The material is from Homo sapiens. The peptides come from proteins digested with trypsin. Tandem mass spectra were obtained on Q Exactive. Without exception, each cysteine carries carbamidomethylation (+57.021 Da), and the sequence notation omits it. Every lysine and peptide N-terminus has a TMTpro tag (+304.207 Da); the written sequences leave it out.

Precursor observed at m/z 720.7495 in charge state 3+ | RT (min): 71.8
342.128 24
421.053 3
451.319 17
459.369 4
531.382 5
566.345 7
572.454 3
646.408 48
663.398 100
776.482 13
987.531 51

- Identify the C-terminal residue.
  K, that is, lysine.

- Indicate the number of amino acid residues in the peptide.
  14 residues in total.

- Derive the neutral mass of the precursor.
  First m/z − 1.00728, then × 3: 2159.227 Da.

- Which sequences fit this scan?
  LLDPEDVAVQLPDK (confidence 0.99)

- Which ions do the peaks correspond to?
  342.13 int(DPE)
451.32 y1
531.38 b2
566.35 y2
646.41 b3
663.40 y3
776.48 y4
987.53 b6

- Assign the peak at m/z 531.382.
  At m/z 531.382: b2, corresponding to the first 2 residues (LL), charge 1+.

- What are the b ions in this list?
  b2, b3 and b6.

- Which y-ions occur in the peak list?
  y1, y2, y3 and y4.